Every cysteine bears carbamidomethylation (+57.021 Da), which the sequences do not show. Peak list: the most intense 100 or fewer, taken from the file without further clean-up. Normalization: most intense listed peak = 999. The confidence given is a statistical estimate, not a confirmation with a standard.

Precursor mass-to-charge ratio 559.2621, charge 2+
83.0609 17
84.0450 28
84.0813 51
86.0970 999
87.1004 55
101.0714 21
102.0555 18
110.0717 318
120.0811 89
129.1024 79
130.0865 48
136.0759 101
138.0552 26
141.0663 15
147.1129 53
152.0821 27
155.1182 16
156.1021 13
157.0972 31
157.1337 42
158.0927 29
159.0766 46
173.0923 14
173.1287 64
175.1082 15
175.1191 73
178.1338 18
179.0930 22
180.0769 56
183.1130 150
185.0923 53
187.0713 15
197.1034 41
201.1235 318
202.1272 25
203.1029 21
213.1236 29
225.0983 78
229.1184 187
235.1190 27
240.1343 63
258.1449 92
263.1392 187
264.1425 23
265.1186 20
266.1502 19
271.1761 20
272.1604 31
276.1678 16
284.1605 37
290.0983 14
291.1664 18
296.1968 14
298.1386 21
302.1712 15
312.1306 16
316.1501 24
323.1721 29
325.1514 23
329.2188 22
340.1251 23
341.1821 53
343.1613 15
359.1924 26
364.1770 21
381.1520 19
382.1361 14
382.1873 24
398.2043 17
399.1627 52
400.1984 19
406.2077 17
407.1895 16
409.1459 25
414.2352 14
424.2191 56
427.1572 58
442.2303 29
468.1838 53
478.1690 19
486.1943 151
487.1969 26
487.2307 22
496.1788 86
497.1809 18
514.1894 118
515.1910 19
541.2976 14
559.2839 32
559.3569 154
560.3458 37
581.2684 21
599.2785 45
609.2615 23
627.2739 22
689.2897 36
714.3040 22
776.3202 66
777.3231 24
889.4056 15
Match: LDISSDSHPF (confidence 0.80)
Observed mass: 1116.510 Da
Fragment ions: 263.1392 = y2, 400.1984 = y3, 487.2307 = y4, 689.2897 = y6, 776.3202 = y7, 889.4056 = y8, 229.1184 = b2, 382.1873 = y3-H2O, 201.1235 = a2, 197.1034 = internal-SH-CO, 225.0983 = internal-SH, 235.1190 = internal-HP, 290.0983 = internal-SSD, 298.1386 = internal-DIS-H2O, 316.1501 = internal-DIS, 340.1251 = internal-DSH, 427.1572 = internal-SDSH, 86.0970 = immonium L/I, 110.0717 = immonium H, 120.0811 = immonium F, 87.1004 = immonium L/I isotope, 202.1272 = a2 isotope, 264.1425 = y2 isotope, 777.3231 = y7 isotope

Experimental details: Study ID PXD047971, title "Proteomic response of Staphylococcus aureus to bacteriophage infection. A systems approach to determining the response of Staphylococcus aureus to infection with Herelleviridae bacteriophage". Sampled organism(s): Staphylococcus aureus. The study asks how a phage-resistant clinical Staphylococcus aureus strain of sequence type 239 responds to infection with a Herelleviridae phage. Exponential cultures were either infected with phage vB_SauM-515A1 at MOI 10 or left uninfected for 30 min, in three biological replicates, and analysed by proteomics alongside transcriptomics. Conditions of this sample: strain: SA191REV (sequence type 239); material: cells; medium: LB. Enzyme used for proteolysis: trypsin. Instrument used: Q Exactive HF.